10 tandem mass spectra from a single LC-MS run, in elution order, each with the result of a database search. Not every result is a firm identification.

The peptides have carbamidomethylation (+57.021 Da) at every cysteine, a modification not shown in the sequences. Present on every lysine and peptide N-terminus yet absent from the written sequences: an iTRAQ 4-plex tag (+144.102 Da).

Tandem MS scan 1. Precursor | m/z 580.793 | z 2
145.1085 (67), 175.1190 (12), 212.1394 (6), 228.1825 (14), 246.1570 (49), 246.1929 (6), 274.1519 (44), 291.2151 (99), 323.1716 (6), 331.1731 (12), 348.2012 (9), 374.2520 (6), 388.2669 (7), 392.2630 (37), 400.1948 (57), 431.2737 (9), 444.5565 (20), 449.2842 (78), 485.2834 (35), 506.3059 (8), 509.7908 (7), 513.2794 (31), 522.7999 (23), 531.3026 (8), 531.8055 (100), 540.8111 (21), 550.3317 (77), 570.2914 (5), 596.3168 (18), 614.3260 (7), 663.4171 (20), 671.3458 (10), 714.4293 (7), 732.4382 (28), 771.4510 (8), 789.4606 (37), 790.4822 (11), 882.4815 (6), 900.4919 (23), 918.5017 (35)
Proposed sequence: EGS[Phospho]LTGTK
Probability correct: 0.99
Other contenders: none found
Protein match: Brefeldin A-inhibited guanine nucleotide-exchange protein 1 (ARFGEF1, Q9Y6D6)
Species: Homo sapiens
Order not fixed by the main ion series: none
Fragment ions:
y1: 291.2151
y2: 392.2630
y3: 449.2842
y4: 550.3317
y5: 663.4171
b1: 274.1519
b2: 331.1731
y2-H2O: 374.2520
y3-H2O: 431.2737
y6-H3PO4: 732.4382
y7-H3PO4: 789.4606
b3-H3PO4: 400.1948
b4-H3PO4: 513.2794
b5-H3PO4: 614.3260
b6-H3PO4: 671.3458
a1: 246.1570
p-H3PO4 2+: 531.8055
whole tag: 145.1085

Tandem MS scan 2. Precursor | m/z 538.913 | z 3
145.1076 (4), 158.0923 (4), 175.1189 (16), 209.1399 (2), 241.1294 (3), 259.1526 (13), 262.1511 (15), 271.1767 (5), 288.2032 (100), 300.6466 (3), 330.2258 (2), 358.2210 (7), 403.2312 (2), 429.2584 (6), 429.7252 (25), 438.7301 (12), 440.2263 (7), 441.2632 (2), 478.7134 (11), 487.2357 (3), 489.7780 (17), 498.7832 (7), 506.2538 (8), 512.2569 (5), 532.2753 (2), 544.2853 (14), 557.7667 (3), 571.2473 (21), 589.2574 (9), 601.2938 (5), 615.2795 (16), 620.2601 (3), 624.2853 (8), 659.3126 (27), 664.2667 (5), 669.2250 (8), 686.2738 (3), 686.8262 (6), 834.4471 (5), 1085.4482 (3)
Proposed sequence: NVADDTRS[Phospho]EDLR
Probability correct: 0.90
Other contenders: NVADDT[Phospho]RSEDLR (confidence 0.10)
The site of the modification is ambiguous.
Protein match: Serine/arginine-rich splicing factor 10 (SRSF10, O75494)
Species: Homo sapiens
Order not fixed by the main ion series: T6-S8
Fragment ions (best match):
y1: 175.1189
y2: 288.2032
y3: 403.2312
y4: 532.2753
y7 2+: 478.7134
b1: 259.1526
b2: 358.2210
b3: 429.2584
b4: 544.2853
b5: 659.3126
b10 2+: 664.2667
y1-NH3: 158.0923
y2-NH3: 271.1767
y5-H3PO4: 601.2938
y7-H3PO4 2+: 429.7252
y8-H3PO4 2+: 487.2357
y10-H2O 2+: 620.2601
b9-H3PO4 2+: 557.7667
b10-H3PO4 2+: 615.2795
a2: 330.2258
p-H3PO4 3+: 506.2538

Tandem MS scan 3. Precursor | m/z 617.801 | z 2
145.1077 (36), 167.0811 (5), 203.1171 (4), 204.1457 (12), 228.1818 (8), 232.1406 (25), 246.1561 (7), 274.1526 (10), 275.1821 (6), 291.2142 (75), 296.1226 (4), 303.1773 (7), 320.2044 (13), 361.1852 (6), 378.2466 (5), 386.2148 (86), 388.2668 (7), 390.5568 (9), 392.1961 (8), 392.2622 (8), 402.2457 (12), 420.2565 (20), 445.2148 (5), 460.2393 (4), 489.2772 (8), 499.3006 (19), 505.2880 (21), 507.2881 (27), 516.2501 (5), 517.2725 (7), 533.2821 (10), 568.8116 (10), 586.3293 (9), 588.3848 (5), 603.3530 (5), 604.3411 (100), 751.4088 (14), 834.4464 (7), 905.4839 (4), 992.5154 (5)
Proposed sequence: SAT[Phospho]FPSEK
Probability correct: 0.99
Other contenders: none found
Protein match: Ras-specific guanine nucleotide-releasing factor RalGPS1 (RALGPS1, Q5JS13)
Species: Homo sapiens
Order not fixed by the main ion series: none
Fragment ions:
y1: 291.2142
y2: 420.2565
y3: 507.2881
y4: 604.3411
y5: 751.4088
b1: 232.1406
b2: 303.1773
y2-H2O: 402.2457
y3-H2O: 489.2772
y4-H2O: 586.3293
y6-H3PO4: 834.4464
y7-H3PO4: 905.4839
b3-H3PO4: 386.2148
b4-H3PO4: 533.2821
a1: 204.1457
a2: 275.1821
p-H3PO4 2+: 568.8116
whole tag: 145.1077

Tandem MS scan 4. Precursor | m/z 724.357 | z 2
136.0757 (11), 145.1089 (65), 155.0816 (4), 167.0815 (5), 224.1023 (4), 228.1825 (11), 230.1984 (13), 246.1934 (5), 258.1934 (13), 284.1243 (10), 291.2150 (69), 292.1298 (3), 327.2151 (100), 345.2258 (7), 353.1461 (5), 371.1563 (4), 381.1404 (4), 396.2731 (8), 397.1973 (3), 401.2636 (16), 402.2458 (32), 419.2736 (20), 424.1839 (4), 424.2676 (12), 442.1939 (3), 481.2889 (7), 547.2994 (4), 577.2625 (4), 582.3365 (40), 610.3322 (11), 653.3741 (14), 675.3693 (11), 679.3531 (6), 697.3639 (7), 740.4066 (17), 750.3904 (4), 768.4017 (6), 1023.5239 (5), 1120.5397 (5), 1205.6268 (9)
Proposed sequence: LS[Phospho]PGESAYQK
Probability correct: 0.99
Other contenders: none found
Protein match: Phostensin (PPP1R18, Q6NYC8)
Species: Homo sapiens
Order not fixed by the main ion series: P3-E5
Fragment ions:
y1: 291.2150
y2: 419.2736
y3: 582.3365
y4: 653.3741
y5: 740.4066
y8: 1023.5239
b1: 258.1934
y2-H2O: 401.2636
y2-NH3: 402.2458
b2-H3PO4: 327.2151
b3-H3PO4: 424.2676
b4-H3PO4: 481.2889
b5-H3PO4: 610.3322
b6-H3PO4: 697.3639
b7-H3PO4: 768.4017
a1: 230.1984
a2: 397.1973
p-H3PO4 2+: 675.3693
int. PG: 155.0816
int. PGE: 284.1243
int. YQ: 292.1298
int. PGES: 371.1563
int. PGESA: 442.1939
immonium Y: 136.0757
whole tag: 145.1089

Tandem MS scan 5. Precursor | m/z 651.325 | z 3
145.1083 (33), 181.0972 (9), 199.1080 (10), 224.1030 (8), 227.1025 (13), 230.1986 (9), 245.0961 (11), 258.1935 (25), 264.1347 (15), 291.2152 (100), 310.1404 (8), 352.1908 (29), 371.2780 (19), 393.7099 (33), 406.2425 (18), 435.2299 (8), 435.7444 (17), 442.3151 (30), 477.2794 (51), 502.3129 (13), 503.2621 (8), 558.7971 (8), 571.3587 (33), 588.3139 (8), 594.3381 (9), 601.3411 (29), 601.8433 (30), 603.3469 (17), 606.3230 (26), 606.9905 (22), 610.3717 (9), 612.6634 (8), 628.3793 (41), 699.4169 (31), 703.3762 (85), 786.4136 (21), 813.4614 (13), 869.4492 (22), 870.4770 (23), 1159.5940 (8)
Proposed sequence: IIAEGANGPTT[Phospho]PEADK
Probability correct: 0.95
Other contenders: none found
Order not fixed by the main ion series: P9-T11
Fragment ions:
y1: 291.2152
y2: 406.2425
y3: 477.2794
y4: 606.3230
y5: 703.3762
y5 2+: 352.1908
b1: 258.1935
b2: 371.2780
b3: 442.3151
b4: 571.3587
b5: 628.3793
b6: 699.4169
b7: 813.4614
b8: 870.4770
y4-H2O: 588.3139
y6-H3PO4: 786.4136
y6-H3PO4 2+: 393.7099
b5-H2O: 610.3717
a1: 230.1986
int. PT-H2O: 181.0972
int. PT: 199.1080
int. PE: 227.1025
whole tag: 145.1083

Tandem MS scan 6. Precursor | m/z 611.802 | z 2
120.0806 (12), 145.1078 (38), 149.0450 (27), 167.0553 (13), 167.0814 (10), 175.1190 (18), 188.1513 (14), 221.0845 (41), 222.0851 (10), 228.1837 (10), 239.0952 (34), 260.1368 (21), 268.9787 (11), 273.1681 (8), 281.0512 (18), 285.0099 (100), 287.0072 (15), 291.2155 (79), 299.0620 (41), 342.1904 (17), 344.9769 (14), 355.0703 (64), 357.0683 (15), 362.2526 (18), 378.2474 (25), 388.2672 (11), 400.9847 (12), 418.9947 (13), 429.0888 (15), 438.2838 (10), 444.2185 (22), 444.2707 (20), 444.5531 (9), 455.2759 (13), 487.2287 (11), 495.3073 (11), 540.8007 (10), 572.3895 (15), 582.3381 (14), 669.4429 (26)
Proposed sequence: DTS[Phospho]LSGFK
Probability correct: 0.55
Other contenders: DT[Phospho]SLSGFK (confidence 0.45)
The site of the modification is ambiguous.
Protein match: Solute carrier family 12 member 7 (SLC12A7, Q9Y666)
Species: Homo sapiens
Fragment ions (best match):
y1: 291.2155
y2: 438.2838
y3: 495.3073
y4: 582.3381
b1: 260.1368
immonium F: 120.0806
whole tag: 145.1078

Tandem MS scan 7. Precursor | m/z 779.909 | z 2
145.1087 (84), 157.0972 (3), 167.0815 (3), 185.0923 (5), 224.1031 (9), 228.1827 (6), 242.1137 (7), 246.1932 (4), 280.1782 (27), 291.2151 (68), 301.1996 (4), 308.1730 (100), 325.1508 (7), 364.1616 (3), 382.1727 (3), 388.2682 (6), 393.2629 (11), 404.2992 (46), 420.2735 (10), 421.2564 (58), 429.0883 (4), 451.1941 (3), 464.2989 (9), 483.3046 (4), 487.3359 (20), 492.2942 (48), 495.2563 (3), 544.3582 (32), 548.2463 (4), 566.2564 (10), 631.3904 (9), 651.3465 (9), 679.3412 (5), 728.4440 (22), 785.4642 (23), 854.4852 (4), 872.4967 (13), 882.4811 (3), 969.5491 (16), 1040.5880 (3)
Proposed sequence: YLAPSGPSGT[Phospho]LK
Probability correct: 0.98
Other contenders: none found
Protein match: Fascin (FSCN1, Q16658)
Species: Homo sapiens
Order not fixed by the main ion series: P4-T10
Fragment ions:
y1: 291.2151
y2: 404.2992
b1: 308.1730
b2: 421.2564
b3: 492.2942
y3-H3PO4: 487.3359
y4-H3PO4: 544.3582
y5-H3PO4: 631.3904
y6-H3PO4: 728.4440
y7-H3PO4: 785.4642
y8-H3PO4: 872.4967
y9-H3PO4: 969.5491
y10-H3PO4: 1040.5880
a1: 280.1782
a2: 393.2629
a3: 464.2989
int. PS-CO: 157.0972
int. PS-H2O: 167.0815
int. PS: 185.0923
int. PSG-H2O: 224.1031
int. PSG: 242.1137
whole tag: 145.1087

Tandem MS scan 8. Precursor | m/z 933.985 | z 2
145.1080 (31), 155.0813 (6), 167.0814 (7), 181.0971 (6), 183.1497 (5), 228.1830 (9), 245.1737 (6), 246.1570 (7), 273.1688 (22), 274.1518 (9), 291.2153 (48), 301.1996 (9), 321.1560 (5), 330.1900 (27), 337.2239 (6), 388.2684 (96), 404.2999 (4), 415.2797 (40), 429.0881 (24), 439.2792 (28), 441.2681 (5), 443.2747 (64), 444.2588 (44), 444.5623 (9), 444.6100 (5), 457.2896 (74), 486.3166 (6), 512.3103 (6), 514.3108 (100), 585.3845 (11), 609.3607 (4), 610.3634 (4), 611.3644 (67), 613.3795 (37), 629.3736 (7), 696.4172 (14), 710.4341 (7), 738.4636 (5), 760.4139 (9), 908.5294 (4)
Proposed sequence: QGIAVM[Oxidation]TPTVPGS[Phospho]PK
Probability correct: 0.95
Other contenders: none found
Protein match: SH3 and multiple ankyrin repeat domains protein 2 (SHANK2, Q9UPX8)
Species: Homo sapiens
Order not fixed by the main ion series: T7-S13
Fragment ions:
y1: 291.2153
y2: 388.2684
b1: 273.1688
b2: 330.1900
b3: 443.2747
b4: 514.3108
b5: 613.3795
b6: 760.4139
y3-H3PO4: 457.2896
y5-H3PO4: 611.3644
y6-H3PO4: 710.4341
y8-H3PO4: 908.5294
b6-CH4SO: 696.4172
a1: 245.1737
a3: 415.2797
a4: 486.3166
a5: 585.3845
int. PG: 155.0813
whole tag: 145.1080

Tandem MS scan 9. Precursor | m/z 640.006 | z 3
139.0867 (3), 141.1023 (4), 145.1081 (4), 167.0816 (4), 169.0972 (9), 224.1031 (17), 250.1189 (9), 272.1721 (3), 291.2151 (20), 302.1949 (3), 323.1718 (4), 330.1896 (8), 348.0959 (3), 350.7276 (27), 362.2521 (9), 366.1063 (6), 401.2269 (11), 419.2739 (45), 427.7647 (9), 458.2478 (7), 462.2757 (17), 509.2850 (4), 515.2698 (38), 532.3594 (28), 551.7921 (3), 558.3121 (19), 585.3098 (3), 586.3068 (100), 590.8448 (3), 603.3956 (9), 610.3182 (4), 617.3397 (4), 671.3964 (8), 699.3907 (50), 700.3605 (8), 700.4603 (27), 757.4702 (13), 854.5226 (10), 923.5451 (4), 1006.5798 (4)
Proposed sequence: GGAAGGALPTS[Phospho]PGPALGAK
Probability correct: 0.95
Other contenders: none found
Protein match: Inactive phospholipase C-like protein 2 (PLCL2, Q9UPR0)
Species: Homo sapiens
Order not fixed by the main ion series: G1-A3, P9-S11
Fragment ions:
y1: 291.2151
y2: 362.2521
y3: 419.2739
y4: 532.3594
y5: 603.3956
y6 2+: 350.7276
y7: 757.4702
y8: 854.5226
y8 2+: 427.7647
y11 2+: 610.3182
b3: 330.1896
b4: 401.2269
b5: 458.2478
b6: 515.2698
b7: 586.3068
b8: 699.3907
y9-H3PO4: 923.5451
y9-H3PO4 2+: 462.2757
a7: 558.3121
a8: 671.3964
int. PA-CO: 141.1023
int. PA: 169.0972
int. PGPA: 323.1718
int. PTS[Phospho]-H2O: 348.0959
int. PTS[Phospho]: 366.1063
whole tag: 145.1081

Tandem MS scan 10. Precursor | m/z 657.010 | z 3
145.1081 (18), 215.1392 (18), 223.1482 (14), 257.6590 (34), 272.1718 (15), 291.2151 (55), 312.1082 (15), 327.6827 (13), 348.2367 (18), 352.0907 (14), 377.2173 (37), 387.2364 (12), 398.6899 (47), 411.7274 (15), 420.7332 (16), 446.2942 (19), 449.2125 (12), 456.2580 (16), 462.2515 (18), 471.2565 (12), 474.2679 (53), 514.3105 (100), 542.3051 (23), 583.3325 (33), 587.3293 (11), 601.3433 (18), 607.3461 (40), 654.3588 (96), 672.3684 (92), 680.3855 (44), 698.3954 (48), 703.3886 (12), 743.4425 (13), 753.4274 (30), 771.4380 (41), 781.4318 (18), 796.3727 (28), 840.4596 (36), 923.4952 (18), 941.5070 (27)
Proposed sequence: LESPTVSTLTPSS[Phospho]PGK
Probability correct: 0.98
Other contenders: none found
Protein match: Pyrroline-5-carboxylate reductase 2 (PYCR2, Q96C36)
Species: Homo sapiens
Order not fixed by the main ion series: L1-E2, P4-T5, S7-L9, P11-S13
Fragment ions:
y1: 291.2151
y2: 348.2367
y3 2+: 223.1482
y6: 796.3727
y6 2+: 398.6899
y7 2+: 449.2125
b2: 387.2364
b3: 474.2679
b5: 672.3684
b6: 771.4380
y4-H3PO4: 514.3105
y4-H3PO4 2+: 257.6590
y5-H3PO4: 601.3433
y6-H3PO4: 698.3954
b3-H2O: 456.2580
b5-H2O: 654.3588
b6-H2O: 753.4274
b7-H2O: 840.4596
b8-H2O: 941.5070
a6: 743.4425
int. TL: 215.1392
int. PSS[Phospho]: 352.0907
whole tag: 145.1081

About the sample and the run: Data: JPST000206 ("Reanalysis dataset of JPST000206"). The biological material was derived from Homo sapiens. Quantitative phosphoproteomics comparing a metastatic clone of the colorectal cancer cell line HCT116 with its non-metastatic parent clone. Experimental condition: strain: HCT116; material: cells; extract: IMAC phosphopeptide enrichment; itraq mix: metastatic clone (116, 117) and non-metastatic parent clone (114, 115). Enzyme: trypsin. The instrument was LTQ Orbitrap Velos.